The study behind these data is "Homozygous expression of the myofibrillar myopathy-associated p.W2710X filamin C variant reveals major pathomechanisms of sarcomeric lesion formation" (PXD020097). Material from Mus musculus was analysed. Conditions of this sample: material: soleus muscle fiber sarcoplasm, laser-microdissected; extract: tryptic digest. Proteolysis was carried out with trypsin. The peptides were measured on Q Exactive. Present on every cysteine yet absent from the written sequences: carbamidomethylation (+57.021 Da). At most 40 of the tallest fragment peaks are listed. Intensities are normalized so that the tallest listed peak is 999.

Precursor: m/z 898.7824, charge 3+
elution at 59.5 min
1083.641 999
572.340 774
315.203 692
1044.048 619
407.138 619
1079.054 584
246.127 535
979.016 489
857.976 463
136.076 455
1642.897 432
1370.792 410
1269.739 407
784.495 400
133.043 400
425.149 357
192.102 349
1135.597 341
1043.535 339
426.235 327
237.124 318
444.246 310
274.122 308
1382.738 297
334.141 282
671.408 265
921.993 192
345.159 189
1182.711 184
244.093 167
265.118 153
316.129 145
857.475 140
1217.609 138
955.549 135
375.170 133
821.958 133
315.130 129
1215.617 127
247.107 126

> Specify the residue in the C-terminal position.
Residue: lysine (K).

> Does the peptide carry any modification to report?
Nope.

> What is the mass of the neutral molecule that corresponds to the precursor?
Applying (m/z − 1.00728) × 3 yields 2693.325 Da.

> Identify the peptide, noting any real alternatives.
YTCLAENEAGSQTSVGELIVKEPAK, probability 99%

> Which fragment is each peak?
315.203 = y(3), 444.246 = y(4), 572.340 = y(5), 671.408 = y(6), 784.495 = y(7), 1083.641 = y(10), 1182.711 = y(11), 1269.739 = y(12), 1370.792 = y(13), 1642.897 = y(16), 821.958 = y(16)++, 857.475 = y(17)++, 921.993 = y(18)++, 979.016 = y(19)++, 1043.535 = y(20)++, 1079.054 = y(21)++, 1135.597 = y(22)++, 1215.617 = y(23)++, 265.118 = b(2), 425.149 = b(3), 426.235 = y(4)-H2O, 247.107 = b(2)-H2O, 407.138 = b(3)-H2O, 237.124 = a(2), 244.093 = int EN, 246.127 = int CL-CO, 274.122 = int CL, 315.130 = int AEN, 345.159 = int CLA, 375.170 = int TCL, 133.043 = immonium C(cam), 136.076 = immonium Y